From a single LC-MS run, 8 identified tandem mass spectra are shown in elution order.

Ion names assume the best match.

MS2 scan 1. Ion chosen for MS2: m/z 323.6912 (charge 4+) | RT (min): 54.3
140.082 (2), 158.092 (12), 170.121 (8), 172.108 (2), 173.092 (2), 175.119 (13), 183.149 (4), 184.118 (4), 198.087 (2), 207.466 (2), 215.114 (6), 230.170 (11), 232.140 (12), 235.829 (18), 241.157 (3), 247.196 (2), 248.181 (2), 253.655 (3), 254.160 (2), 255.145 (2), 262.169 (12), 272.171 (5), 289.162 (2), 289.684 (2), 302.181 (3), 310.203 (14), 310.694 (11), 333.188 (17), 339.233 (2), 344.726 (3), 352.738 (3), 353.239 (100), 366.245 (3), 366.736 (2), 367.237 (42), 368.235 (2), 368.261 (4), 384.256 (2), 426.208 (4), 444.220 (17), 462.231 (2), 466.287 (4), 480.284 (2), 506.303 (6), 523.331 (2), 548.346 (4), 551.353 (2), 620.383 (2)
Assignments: [(175.119, "y1 +R"), (232.140, "y2 +G"), (333.188, "y3 +T"), (462.231, "y4 +E"), (184.118, "b1^2 +(tmt)-H"), (523.331, "b2 +R"), (262.169, "b2^2"), (620.383, "b3 +P"), (310.694, "b3^2"), (207.466, "b3^3"), (367.237, "b4^2 +L"), (480.284, "b6^2 +PE"), (158.092, "y1-NH3"), (215.114, "y2-NH3"), (444.220, "y4-H2O"), (506.303, "b2-NH3"), (253.655, "b2-NH3^2"), (302.181, "b3-NH3^2"), (339.233, "a1"), (254.160, "internal-RP"), (230.170, "whole tag")]
Peptide candidates:
1. (tmt)-HRPLPETGR, 99%
Precursor mass error: -0.2 ppm
Intensity explained: 47%
Protein's organism: Homo sapiens
Neutral mass: 1290.736 Da

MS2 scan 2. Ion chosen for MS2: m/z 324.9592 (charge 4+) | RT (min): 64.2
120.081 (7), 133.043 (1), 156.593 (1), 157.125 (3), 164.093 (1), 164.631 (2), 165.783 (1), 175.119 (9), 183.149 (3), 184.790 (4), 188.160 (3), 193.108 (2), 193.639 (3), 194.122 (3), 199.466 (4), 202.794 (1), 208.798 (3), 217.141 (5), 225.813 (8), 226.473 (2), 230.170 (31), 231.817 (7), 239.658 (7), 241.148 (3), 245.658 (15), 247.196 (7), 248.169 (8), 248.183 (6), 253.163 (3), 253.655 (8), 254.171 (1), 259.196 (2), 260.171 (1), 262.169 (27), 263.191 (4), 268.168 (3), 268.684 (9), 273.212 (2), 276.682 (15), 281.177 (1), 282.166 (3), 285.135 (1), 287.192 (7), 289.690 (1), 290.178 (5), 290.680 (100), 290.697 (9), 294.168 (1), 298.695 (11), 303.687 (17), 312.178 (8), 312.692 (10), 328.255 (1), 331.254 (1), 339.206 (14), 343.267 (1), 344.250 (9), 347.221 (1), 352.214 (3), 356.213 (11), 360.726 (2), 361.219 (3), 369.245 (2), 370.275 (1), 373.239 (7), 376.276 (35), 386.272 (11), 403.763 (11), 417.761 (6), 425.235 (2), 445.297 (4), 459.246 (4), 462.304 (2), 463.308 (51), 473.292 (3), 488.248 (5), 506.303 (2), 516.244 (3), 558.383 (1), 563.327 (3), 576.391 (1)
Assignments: [(376.276, "y1 +K(tmt)"), (463.308, "y2 +S"), (576.391, "y3 +L"), (386.272, "b1 +(tmt)-R"), (193.639, "b1^2"), (262.169, "b2^2 +H"), (312.692, "b3^2 +T"), (208.798, "b3^3"), (361.219, "b4^2 +P"), (241.148, "b4^3"), (417.761, "b5^2 +L"), (445.297, "y2-H2O"), (558.383, "y3-H2O"), (506.303, "b2-NH3"), (253.163, "b2-H2O^2"), (253.655, "b2-NH3^2"), (303.687, "b3-H2O^2"), (352.214, "b4-H2O^2"), (230.170, "whole tag")]
Peptide candidates:
1. (tmt)-RHTPLSK(tmt), 99%
Precursor mass error: -0.2 ppm
Intensity explained: 37%
Neutral mass: 1295.808 Da

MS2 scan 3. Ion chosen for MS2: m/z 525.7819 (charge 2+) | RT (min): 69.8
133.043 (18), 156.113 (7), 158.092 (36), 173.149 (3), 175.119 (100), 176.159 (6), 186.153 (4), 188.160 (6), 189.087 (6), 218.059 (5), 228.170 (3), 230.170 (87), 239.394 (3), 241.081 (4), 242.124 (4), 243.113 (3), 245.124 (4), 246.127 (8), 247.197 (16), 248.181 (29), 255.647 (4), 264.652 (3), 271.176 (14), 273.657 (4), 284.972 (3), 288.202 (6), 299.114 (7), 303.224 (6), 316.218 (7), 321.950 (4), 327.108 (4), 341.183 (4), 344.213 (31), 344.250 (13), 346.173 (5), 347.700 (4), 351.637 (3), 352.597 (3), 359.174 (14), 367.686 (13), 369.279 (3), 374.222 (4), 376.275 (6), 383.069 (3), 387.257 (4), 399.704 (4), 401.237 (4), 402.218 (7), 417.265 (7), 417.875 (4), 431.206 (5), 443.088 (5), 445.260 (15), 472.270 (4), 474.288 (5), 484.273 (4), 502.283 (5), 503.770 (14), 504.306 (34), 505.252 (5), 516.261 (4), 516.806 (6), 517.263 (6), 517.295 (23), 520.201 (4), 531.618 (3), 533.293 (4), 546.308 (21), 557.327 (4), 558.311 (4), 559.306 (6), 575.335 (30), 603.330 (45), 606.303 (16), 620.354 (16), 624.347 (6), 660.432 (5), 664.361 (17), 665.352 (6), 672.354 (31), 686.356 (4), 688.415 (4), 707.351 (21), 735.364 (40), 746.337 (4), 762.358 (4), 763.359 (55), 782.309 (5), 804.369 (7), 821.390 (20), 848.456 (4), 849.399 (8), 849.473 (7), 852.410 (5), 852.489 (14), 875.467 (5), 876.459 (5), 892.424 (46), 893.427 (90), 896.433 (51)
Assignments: [(175.119, "y1 +R"), (288.202, "y2 +L"), (505.252, "y4 +GC(cam)"), (606.303, "y5 +T"), (707.351, "y6 +T"), (344.213, "b1 +(tmt)-N"), (445.260, "b2 +T"), (546.308, "b3 +T"), (603.330, "b4 +G"), (763.359, "b5 +C(cam)"), (158.092, "y1-NH3"), (271.176, "y2-NH3"), (431.206, "y3-NH3"), (746.337, "b5-NH3"), (316.218, "a1"), (417.265, "a2"), (575.335, "a4"), (735.364, "a5"), (517.263, "prec-NH3^2"), (133.043, "immonium C(cam)"), (230.170, "whole tag")]
Peptide candidates:
1. (tmt)-NTTGC(cam)LR, 99%
Precursor mass error: +0.2 ppm
Intensity explained: 44%
Protein's organism: Homo sapiens
Neutral mass: 1049.549 Da

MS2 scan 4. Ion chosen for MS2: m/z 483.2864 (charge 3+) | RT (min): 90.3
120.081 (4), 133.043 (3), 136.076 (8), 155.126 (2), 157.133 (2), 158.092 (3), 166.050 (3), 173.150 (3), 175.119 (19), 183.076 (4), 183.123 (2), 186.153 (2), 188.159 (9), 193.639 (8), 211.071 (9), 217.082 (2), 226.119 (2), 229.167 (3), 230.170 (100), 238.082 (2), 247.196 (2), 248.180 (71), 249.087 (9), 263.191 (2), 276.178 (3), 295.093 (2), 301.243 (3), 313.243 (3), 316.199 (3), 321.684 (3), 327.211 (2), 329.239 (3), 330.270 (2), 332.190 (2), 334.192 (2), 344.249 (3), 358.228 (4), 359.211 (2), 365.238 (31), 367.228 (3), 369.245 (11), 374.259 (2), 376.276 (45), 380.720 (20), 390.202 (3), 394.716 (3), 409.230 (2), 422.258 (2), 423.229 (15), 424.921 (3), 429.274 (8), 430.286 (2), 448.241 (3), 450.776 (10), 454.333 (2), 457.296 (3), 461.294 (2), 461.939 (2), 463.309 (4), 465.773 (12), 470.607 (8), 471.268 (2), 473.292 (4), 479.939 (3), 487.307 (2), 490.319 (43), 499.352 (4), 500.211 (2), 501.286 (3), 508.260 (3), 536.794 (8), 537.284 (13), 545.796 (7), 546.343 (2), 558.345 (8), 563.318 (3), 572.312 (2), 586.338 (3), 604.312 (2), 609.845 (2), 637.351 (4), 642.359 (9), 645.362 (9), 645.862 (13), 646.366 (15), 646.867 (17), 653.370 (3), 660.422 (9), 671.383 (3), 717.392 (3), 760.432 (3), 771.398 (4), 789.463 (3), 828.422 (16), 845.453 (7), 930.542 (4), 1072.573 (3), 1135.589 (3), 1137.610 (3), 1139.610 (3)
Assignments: [(376.276, "y1 +K(tmt)"), (490.319, "y2 +N"), (660.422, "y4 +GI"), (789.463, "y5 +E"), (193.639, "b1^2 +(tmt)-R"), (499.352, "b2 +I"), (394.716, "b4^2 +C(cam)E"), (845.453, "b5 +G"), (423.229, "b5^2"), (1072.573, "b7 +IN"), (536.794, "b7^2"), (473.292, "y2-NH3"), (642.359, "b3-NH3"), (321.684, "b3-NH3^2"), (771.398, "b4-NH3"), (828.422, "b5-NH3"), (133.043, "immonium C(cam)"), (230.170, "whole tag")]
Peptide candidates:
1. (tmt)-RIC(cam)EGINK(tmt), 99%
Precursor mass error: -0.6 ppm
Intensity explained: 37%
Protein's organism: Homo sapiens
Neutral mass: 1446.837 Da

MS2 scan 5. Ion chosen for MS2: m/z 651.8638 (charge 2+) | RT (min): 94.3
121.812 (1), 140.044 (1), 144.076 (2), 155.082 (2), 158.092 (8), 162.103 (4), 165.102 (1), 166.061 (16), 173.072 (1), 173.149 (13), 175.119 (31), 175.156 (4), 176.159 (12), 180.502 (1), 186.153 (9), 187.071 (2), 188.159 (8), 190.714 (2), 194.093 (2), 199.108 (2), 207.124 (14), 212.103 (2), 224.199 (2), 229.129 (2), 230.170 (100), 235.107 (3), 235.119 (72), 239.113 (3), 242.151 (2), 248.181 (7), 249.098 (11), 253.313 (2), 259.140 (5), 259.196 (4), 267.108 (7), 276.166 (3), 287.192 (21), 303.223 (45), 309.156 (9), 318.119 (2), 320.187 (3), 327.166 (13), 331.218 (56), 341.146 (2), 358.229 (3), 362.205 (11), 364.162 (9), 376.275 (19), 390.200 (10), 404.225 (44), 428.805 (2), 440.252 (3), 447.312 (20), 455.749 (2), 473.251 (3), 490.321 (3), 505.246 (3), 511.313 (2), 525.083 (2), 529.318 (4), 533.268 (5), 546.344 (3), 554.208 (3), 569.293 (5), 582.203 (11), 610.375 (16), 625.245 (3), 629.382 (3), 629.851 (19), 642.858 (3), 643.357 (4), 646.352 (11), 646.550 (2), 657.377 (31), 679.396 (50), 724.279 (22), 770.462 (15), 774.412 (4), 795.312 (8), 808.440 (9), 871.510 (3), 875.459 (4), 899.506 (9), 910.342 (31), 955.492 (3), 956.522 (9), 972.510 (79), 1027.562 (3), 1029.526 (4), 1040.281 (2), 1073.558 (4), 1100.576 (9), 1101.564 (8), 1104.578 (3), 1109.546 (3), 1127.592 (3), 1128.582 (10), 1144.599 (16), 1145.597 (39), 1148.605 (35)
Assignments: [(175.119, "y1 +R"), (276.166, "y2 +T"), (404.225, "y4 +GA"), (533.268, "y5 +E"), (646.352, "y6 +L"), (774.412, "y7 +Q"), (875.459, "y8 +T"), (972.510, "y9 +P"), (331.218, "b1 +(tmt)-T"), (529.318, "b3 +PT"), (657.377, "b4 +Q"), (770.462, "b5 +L"), (899.506, "b6 +E"), (956.522, "b7 +G"), (1027.562, "b8 +A"), (158.092, "y1-NH3"), (259.140, "y2-NH3"), (955.492, "y9-NH3"), (511.313, "b3-H2O"), (303.223, "a1"), (629.382, "a4"), (871.510, "a6"), (642.858, "prec-H2O^2"), (643.357, "prec-NH3^2"), (309.156, "internal-PTQ-H2O"), (327.166, "internal-PTQ"), (440.252, "internal-PTQL"), (569.293, "internal-PTQLE"), (230.170, "whole tag")]
Peptide candidates:
1. (tmt)-TPTQLEGATR, 99%
Precursor mass error: -0.9 ppm
Intensity explained: 44%
Protein's organism: Homo sapiens
Neutral mass: 1301.713 Da

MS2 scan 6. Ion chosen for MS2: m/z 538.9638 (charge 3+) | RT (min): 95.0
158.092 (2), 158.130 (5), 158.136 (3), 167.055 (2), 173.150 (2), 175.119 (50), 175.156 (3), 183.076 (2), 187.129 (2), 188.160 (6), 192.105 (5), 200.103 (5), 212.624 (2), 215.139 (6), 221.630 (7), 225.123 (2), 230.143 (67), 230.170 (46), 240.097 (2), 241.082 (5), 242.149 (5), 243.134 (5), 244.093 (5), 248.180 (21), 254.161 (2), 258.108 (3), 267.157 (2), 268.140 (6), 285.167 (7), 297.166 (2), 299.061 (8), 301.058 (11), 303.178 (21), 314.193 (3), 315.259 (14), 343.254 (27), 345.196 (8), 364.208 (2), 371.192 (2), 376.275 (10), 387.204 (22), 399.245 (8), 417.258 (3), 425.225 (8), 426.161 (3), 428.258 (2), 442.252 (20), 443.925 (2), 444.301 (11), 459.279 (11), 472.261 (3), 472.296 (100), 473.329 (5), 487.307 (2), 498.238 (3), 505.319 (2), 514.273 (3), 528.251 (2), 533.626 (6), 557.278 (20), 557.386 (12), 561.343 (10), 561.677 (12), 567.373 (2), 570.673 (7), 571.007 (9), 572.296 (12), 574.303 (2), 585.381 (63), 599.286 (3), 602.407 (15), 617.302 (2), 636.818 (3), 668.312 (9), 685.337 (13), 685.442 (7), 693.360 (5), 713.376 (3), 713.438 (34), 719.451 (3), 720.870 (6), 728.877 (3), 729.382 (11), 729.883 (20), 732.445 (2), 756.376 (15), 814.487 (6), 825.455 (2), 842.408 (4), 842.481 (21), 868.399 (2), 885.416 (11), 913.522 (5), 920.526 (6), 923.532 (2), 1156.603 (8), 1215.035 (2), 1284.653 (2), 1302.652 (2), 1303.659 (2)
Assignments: [(175.119, "y1 +R"), (459.279, "y3 +QR"), (230.143, "y3^2"), (574.303, "y4 +D"), (387.204, "y6^2 +AQ"), (572.296, "y9^2 +LQE"), (636.818, "y10^2 +E"), (343.254, "b1 +(tmt)-L"), (472.296, "b2 +E"), (585.381, "b3 +L"), (713.438, "b4 +Q"), (842.481, "b5 +E"), (913.522, "b6 +A"), (1156.603, "b8 +QD"), (1284.653, "b9 +Q"), (158.092, "y1-NH3"), (314.193, "y2-NH3"), (442.252, "y3-NH3"), (221.630, "y3-NH3^2"), (557.278, "y4-NH3"), (685.337, "y5-NH3"), (756.376, "y6-NH3"), (885.416, "y7-NH3"), (567.373, "b3-H2O"), (825.455, "b5-NH3"), (315.259, "a1"), (444.301, "a2"), (557.386, "a3"), (685.442, "a4"), (814.487, "a5"), (200.103, "internal-AQ"), (215.139, "internal-EL-CO"), (225.123, "internal-EL-H2O"), (240.097, "internal-QE-H2O"), (242.149, "internal-LQ"), (243.134, "internal-EL"), (244.093, "internal-QD"), (258.108, "internal-QE"), (285.167, "internal-QR"), (371.192, "internal-ELQ"), (528.251, "internal-QDQR"), (230.170, "whole tag")]
Peptide candidates:
1. (tmt)-LELQEAQDQRR, 99%
Precursor mass error: +0.5 ppm
Intensity explained: 67%
Protein's organism: Homo sapiens
Neutral mass: 1613.870 Da

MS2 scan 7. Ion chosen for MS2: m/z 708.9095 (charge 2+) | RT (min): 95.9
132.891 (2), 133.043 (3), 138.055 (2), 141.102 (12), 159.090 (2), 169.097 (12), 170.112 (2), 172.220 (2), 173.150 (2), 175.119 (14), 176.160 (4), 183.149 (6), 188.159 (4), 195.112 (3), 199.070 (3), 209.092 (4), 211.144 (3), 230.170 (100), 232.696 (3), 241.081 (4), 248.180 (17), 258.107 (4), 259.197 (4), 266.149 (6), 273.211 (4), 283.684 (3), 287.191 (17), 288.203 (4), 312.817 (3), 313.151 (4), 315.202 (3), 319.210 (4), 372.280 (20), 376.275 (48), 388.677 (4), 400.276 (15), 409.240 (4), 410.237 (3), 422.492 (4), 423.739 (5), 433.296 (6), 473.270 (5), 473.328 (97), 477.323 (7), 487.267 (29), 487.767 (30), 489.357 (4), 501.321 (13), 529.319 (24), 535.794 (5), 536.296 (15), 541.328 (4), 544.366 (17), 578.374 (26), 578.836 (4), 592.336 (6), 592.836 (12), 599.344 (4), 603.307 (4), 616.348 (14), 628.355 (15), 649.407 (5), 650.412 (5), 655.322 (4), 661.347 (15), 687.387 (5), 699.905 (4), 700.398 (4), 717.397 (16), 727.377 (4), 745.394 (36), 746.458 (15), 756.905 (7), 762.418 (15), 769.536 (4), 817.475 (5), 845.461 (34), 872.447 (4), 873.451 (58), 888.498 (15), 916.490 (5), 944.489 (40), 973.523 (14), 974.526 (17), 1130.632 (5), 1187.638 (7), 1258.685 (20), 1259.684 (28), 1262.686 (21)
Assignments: [(376.275, "y1 +K(tmt)"), (473.328, "y2 +P"), (544.366, "y3 +A"), (888.498, "y6 +SEQ"), (1130.632, "y8 +LE"), (287.191, "b1 +(tmt)-G"), (400.276, "b2 +L"), (529.319, "b3 +E"), (616.348, "b4 +S"), (745.394, "b5 +E"), (873.451, "b6 +Q"), (944.489, "b7 +A"), (727.377, "b5-H2O"), (259.197, "a1"), (372.280, "a2"), (501.321, "a3"), (717.397, "a5"), (845.461, "a6"), (916.490, "a7"), (699.905, "prec-H2O^2"), (700.398, "prec-NH3^2"), (230.170, "whole tag")]
Peptide candidates:
1. (tmt)-GLESEQAPK(tmt), 99%
Precursor mass error: +1.3 ppm
Intensity explained: 53%
Protein's organism: Homo sapiens
Neutral mass: 1415.804 Da

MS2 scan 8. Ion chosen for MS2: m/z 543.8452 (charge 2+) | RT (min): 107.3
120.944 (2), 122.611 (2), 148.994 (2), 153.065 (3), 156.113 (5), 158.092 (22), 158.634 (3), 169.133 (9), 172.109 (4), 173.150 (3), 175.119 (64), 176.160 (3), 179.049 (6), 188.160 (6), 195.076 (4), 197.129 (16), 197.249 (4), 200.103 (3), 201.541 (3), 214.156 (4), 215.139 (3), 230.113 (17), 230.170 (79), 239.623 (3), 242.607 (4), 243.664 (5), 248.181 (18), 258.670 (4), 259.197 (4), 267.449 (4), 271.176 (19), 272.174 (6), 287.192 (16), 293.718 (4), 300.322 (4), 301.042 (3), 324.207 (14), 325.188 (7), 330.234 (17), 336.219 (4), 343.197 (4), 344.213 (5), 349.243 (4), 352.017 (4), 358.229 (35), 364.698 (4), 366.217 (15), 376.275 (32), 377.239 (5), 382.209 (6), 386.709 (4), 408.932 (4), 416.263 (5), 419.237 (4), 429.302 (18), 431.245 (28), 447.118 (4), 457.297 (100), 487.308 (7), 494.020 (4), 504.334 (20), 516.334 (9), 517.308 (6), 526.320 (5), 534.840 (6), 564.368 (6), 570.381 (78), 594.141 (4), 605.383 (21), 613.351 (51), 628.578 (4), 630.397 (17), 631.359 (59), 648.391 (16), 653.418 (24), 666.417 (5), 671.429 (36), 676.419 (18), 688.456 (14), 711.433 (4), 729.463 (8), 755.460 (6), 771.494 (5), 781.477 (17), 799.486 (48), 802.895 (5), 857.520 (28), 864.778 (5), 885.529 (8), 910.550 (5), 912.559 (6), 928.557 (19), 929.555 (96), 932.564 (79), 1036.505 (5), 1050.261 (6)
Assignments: [(175.119, "y1 +R"), (416.263, "y3 +QI"), (517.308, "y4 +T"), (630.397, "y5 +I"), (729.463, "y6 +V"), (287.192, "b1 +(tmt)-G"), (358.229, "b2 +A"), (457.297, "b3 +V"), (570.381, "b4 +I"), (671.429, "b5 +T"), (799.486, "b6 +Q"), (158.092, "y1-NH3"), (271.176, "y2-NH3"), (653.418, "b5-H2O"), (781.477, "b6-H2O"), (259.197, "a1"), (330.234, "a2"), (429.302, "a3"), (771.494, "a6"), (534.840, "prec-H2O^2"), (325.188, "internal-ITQ-H2O"), (343.197, "internal-ITQ"), (230.170, "whole tag")]
Peptide candidates:
1. (tmt)-GAVITQIR, 99%
Precursor mass error: -0.1 ppm
Intensity explained: 44%
Protein's organism: Homo sapiens
Neutral mass: 1085.676 Da

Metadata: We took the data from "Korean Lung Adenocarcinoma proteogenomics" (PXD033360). Sample organism: Homo sapiens. Digested with trypsin. How were the spectra acquired? On Q Exactive, using HCD.